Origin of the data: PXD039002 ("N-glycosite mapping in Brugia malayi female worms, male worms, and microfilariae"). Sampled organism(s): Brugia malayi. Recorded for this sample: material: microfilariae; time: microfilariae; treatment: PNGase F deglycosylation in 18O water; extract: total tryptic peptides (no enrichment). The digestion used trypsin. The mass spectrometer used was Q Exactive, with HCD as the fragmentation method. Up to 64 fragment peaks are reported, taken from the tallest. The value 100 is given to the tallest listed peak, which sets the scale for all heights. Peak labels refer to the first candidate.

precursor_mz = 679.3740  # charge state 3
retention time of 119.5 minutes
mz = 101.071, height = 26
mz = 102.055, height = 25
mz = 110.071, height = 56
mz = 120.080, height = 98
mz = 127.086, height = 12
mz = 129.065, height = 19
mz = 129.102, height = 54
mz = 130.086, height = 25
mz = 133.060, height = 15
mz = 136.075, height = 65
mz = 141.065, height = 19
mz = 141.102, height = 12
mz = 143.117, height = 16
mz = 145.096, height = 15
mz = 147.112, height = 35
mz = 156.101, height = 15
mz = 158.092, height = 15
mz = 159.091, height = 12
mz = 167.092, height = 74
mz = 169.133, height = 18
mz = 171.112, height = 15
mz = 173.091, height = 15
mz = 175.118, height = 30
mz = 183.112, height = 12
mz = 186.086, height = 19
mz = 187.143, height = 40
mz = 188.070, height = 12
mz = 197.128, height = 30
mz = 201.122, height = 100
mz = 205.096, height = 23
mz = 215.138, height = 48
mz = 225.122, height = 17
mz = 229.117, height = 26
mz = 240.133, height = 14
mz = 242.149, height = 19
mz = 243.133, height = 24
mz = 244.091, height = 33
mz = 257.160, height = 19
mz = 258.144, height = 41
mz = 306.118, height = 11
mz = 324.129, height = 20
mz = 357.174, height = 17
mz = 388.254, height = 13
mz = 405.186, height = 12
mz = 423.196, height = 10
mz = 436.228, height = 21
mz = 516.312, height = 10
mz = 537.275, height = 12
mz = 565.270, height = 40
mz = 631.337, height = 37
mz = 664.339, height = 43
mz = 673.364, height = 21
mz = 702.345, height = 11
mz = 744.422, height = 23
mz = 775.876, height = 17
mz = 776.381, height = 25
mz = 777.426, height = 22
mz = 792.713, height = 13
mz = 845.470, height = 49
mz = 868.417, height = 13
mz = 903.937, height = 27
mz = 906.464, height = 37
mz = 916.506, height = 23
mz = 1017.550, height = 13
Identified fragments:
- 147.11: y1
- 388.25: y3
- 516.31: y4
- 631.34: y5
- 744.42: y6
- 845.47: y7
- 916.51: y8
- 1017.55: y9
- 242.15: b2
- 436.23: b3
- 565.27: b4
- 664.34: b5
- 777.43: b6
- 906.46: b7
- 129.10: y1-H2O
- 130.09: y1-NH3
- 257.16: y2-H2O
- 258.14: y2-NH3
- 225.12: b2-NH3
- 537.28: a4
- 673.36: precursor-H2O³⁺
- 357.17: internal IDQ
- 405.19: internal H[+57.0215]EV-H2O
- 423.20: internal H[+57.0215]EV
- 101.07: Q immonium
- 102.06: E immonium
- 110.07: H immonium
Top candidate: LQH[+57.0215]EVIELTATIDQLQK (prob. 0.65) or [+57.0215]-LQHEVIELTATIDQLQK (prob. 0.05)
Precursor neutral mass: 2035.100 Da